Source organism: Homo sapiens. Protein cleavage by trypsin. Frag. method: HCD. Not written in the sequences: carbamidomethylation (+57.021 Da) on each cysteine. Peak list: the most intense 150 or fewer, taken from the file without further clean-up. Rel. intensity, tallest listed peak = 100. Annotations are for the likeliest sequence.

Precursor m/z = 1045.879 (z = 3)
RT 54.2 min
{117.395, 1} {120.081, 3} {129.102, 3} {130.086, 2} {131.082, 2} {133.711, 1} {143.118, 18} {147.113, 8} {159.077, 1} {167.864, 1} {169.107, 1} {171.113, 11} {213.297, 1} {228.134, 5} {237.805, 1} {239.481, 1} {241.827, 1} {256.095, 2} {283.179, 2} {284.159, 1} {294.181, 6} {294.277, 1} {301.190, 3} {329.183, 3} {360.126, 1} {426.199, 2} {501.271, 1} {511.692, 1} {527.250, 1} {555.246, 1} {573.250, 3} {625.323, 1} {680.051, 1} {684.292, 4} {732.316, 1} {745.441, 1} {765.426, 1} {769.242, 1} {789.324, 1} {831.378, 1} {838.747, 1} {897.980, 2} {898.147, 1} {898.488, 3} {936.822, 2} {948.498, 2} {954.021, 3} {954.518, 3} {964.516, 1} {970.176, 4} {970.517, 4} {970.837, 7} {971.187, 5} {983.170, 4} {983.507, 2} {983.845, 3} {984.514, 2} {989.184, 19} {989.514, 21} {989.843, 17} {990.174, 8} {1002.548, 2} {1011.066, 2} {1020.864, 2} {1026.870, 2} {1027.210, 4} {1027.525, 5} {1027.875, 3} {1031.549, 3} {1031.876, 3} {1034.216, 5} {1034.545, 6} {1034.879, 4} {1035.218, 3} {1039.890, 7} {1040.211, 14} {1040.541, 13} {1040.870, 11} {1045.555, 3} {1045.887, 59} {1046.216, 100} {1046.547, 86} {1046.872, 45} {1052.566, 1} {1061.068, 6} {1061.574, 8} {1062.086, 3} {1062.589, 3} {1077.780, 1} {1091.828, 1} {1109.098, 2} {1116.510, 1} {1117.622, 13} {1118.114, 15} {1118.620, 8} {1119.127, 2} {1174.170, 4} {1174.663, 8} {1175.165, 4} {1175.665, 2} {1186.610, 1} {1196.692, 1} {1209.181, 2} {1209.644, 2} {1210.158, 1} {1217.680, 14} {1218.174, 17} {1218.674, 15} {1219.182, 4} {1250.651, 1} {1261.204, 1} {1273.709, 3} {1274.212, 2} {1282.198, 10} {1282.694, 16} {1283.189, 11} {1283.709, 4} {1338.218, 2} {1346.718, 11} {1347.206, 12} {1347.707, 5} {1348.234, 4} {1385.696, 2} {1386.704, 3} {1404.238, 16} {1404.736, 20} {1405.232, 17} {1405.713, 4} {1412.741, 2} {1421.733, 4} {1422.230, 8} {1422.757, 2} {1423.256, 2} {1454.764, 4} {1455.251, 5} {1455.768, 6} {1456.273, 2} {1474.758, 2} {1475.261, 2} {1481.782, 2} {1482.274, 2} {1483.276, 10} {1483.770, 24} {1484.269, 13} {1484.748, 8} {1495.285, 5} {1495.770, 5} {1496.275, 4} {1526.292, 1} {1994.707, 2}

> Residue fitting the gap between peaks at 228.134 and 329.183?
Here the gap is 101.049, a match for threonine (T) with its residue mass of 101.048.

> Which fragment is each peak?
147.11	y1 +K
294.18	y2 +F
765.43	y7
954.02	y17^2
1061.07	y19^2 +TL
1117.62	y20^2 +L
1174.17	y21^2 +I
1217.68	y22^2 +S
1282.20	y23^2 +E
1346.72	y24^2 +E
1404.24	y25^2 +D
1454.76	y26^2 +T
970.18	y26^3
1483.28	y27^2 +G
989.18	y27^3
1026.87	y28^3 +L
171.11	b2 +GL
228.13	b3 +G
329.18	b4 +T
573.25	b6 +DE
789.32	b8 +ES
1250.65	b23^2
1421.73	b27^2
1495.29	b28^2 +F
129.10	y1-H2O
130.09	y1-NH3
1031.55	y9-H2O
1052.57	y19-NH3^2
1109.10	y20-NH3^2
1209.18	y22-NH3^2
1273.71	y23-NH3^2
1338.22	y24-NH3^2
1474.76	y27-NH3^2
426.20	b5-H2O
555.25	b6-H2O
684.29	b7-H2O
1412.74	b27-H2O^2
143.12	a2
301.19	a4
1039.89	precursor-H2O^3
1040.21	precursor-NH3^3
1045.89	precursor^3
131.08	internal GT-CO
159.08	internal GT
120.08	imm(F)
954.52	y17^2+i
970.52	y26^3+i
989.51	y27^3+i
989.84	y27^3+2i
990.17	y27^3+3i
1027.21	y28^3+i
1040.54	precursor-NH3^3+i
1040.87	precursor-NH3^3+2i
1046.22	precursor^3+i
1046.55	precursor^3+2i
1046.87	precursor^3+3i
1061.57	y19^2+i
1174.66	y21^2+i
1175.17	y21^2+2i
1175.67	y21^2+3i
1218.17	y22^2+i
1218.67	y22^2+2i
1219.18	y22^2+3i
1274.21	y23-NH3^2+i
1282.69	y23^2+i
1283.19	y23^2+2i
1404.74	y25^2+i
1405.23	y25^2+2i
1422.23	b27^2+i
1475.26	y27-NH3^2+i
1483.77	y27^2+i
1484.27	y27^2+2i

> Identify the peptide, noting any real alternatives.
- GLGTDEESILTLLTSRSNAQRQEISAAFK (99%)